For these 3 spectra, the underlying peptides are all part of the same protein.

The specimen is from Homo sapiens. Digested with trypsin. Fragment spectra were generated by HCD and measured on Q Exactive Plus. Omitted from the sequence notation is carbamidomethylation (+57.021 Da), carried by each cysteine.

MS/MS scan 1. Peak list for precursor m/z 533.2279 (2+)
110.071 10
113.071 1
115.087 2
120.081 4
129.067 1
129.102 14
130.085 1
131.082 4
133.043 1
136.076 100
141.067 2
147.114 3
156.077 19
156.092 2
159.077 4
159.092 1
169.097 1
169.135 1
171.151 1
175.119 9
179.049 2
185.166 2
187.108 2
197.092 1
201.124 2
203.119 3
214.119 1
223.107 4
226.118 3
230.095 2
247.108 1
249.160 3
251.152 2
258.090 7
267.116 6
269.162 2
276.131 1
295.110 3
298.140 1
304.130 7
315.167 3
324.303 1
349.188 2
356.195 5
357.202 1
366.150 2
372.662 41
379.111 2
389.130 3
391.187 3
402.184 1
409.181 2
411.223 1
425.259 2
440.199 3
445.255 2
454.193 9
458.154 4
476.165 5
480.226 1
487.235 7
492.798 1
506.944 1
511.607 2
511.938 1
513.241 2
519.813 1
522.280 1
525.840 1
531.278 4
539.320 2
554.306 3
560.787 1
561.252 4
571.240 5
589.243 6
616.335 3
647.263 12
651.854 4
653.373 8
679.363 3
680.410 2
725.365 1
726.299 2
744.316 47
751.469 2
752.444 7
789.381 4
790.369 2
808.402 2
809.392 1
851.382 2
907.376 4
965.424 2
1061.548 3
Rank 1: ASYPCMSLH
Probability correct: 99%
Also possible: none
Assigned peaks: 156.077 y1; 269.162 y2; 356.195 y3; 487.235 y4; 647.263 y5; 744.316 y6; 372.662 y6^2; 907.376 y7; 454.193 y7^2; 159.077 b2; 251.152 y2-H2O; 726.299 y6-H2O; 141.067 b2-H2O; 304.130 b3-H2O; 131.082 a2; 201.124 internal SL; 230.095 internal PC-CO; 258.090 internal PC; 379.111 internal CMS; 389.130 internal PCM; 476.165 internal PCMS; 589.243 internal PCMSL; 110.071 imm(H); 133.043 imm(C(cam)); 136.076 imm(Y)

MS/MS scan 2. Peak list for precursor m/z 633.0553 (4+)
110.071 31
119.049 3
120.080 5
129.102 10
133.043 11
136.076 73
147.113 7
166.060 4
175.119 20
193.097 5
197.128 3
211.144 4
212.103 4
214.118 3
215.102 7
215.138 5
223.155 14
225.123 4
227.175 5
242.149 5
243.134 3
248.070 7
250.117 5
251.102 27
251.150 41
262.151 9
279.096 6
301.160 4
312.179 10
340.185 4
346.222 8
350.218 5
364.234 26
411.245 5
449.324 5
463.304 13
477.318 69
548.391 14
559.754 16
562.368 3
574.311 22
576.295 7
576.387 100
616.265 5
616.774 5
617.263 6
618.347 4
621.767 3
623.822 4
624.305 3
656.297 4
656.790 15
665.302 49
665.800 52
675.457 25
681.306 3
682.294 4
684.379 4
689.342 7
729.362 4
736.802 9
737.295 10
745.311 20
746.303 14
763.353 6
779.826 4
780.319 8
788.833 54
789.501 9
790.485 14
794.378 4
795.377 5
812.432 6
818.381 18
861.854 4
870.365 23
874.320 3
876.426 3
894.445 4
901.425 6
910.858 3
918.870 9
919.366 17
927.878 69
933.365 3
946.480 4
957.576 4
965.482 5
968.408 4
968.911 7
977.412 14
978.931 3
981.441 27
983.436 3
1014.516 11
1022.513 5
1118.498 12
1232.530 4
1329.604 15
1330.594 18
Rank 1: HLILVVN[+0.9840]YSCPNHYEDYVHR
Probability correct: 99%
Also possible: none
Assigned peaks: 175.119 y1; 312.179 y2; 411.245 y3; 574.311 y4; 689.342 y5; 818.381 y6; 981.441 y7; 1118.498 y8; 559.754 y8^2; 1232.530 y9; 616.774 y9^2; 1329.604 y10; 665.302 y10^2; 745.311 y11^2; 788.833 y12^2; 870.365 y13^2; 927.878 y14^2; 977.412 y15^2; 251.150 b2; 364.234 b3; 477.318 b4; 576.387 b5; 675.457 b6; 790.485 b7; 656.297 y10-H2O^2; 656.790 y10-NH3^2; 736.802 y11-NH3^2; 779.826 y12-H2O^2; 780.319 y12-NH3^2; 861.854 y13-NH3^2; 918.870 y14-H2O^2; 919.366 y14-NH3^2; 968.408 y15-H2O^2; 968.911 y15-NH3^2; 346.222 b3-H2O; 223.155 a2; 449.324 a4; 548.391 a5; 212.103 internal PN; 215.102 internal VN[+0.9840]; 227.175 internal LI; 248.070 internal SC; 251.102 internal YS; 279.096 internal N[+0.9840]Y; 110.071 imm(H); 133.043 imm(C(cam)); 136.076 imm(Y); 665.800 y10^2 13C

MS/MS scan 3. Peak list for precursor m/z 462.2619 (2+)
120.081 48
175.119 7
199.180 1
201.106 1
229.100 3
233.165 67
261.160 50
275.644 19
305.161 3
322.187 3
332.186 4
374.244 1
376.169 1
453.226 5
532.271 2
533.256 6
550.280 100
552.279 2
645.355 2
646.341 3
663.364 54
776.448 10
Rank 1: FLLPMFR
Probability correct: 99%
Also possible: none
Assigned peaks: 175.119 y1; 322.187 y2; 453.226 y3; 550.280 y4; 275.644 y4^2; 663.364 y5; 332.186 y5^2; 776.448 y6; 261.160 b2; 374.244 b3; 305.161 y2-NH3; 532.271 y4-H2O; 533.256 y4-NH3; 646.341 y5-NH3; 233.165 a2; 201.106 internal PM-CO; 229.100 internal PM; 376.169 internal PMF; 120.081 imm(F)

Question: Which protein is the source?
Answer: Probable ATP-dependent RNA helicase DDX46 (DDX46, Q7L014).

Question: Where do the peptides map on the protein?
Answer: FLLPMFR (426-432), ASYPCMSLH (642-650), HLILVVNYSCPNHYEDYVHR (687-706).

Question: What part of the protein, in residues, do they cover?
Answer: The covered part amounts to 36 of 1031 residues (3%).